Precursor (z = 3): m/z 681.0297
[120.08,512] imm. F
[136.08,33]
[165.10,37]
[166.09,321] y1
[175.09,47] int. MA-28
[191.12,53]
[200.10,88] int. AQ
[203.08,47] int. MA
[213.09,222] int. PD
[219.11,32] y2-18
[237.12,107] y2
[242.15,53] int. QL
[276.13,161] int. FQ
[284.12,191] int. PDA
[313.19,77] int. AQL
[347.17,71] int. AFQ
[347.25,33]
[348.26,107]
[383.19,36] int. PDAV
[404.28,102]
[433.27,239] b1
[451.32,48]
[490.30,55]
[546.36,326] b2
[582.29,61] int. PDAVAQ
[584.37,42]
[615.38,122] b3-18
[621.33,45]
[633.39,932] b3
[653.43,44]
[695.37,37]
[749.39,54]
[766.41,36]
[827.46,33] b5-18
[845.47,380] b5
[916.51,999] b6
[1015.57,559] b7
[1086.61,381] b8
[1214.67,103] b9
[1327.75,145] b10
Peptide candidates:
* [TMTpro]-QLSPDAVAQLAFQMAF - near certain, 99%
Mass error: -0.1 ppm
Backbone bonds with an ion: 11 of 15
Protein match: Carnitine O-palmitoyltransferase 2, mitochondrial (Cpt2, P18886)

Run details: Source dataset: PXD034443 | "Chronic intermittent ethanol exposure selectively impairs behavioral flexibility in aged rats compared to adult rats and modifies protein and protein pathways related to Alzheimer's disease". Sample source (organism): Rattus norvegicus. Conditions of this sample: material: hippocampus; time: young adult (8 weeks old at start); tmt mix: ethanol gavage and water gavage rats; fraction: 12. enzyme=trypsin. Analysis was carried out on Q Exactive HF.